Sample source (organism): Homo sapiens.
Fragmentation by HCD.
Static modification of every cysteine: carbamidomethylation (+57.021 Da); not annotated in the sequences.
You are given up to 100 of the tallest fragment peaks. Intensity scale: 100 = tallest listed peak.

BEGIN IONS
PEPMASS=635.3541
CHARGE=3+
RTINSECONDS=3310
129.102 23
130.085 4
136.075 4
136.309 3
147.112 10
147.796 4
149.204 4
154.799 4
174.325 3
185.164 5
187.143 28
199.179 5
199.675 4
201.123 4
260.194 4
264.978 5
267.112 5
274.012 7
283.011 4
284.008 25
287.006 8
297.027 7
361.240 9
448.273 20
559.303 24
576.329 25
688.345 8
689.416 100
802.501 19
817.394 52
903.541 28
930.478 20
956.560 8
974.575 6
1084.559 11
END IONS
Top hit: KTLTEDEIATILQSTLK
Certainty: 99%
Calculated monoisotopic mass: 1903.0514 Da
Explained intensity: 74%
Source protein: Serine/threonine-protein kinase 4 (STK4, Q13043)
Protein positions: 119-135
Order not fixed by the main ion series: K1-D6
Fragment ions: y1-H2O 129.102, y1-NH3 130.085, y1 147.112, y2 260.194, y3 361.240, y4 448.273, y5-NH3 559.303, y5 576.329, b6 688.345, y6 689.416, y7 802.501, b7 817.394, y8 903.541, b8 930.478, y9-H2O 956.560, y9 974.575, b10-H2O 1084.559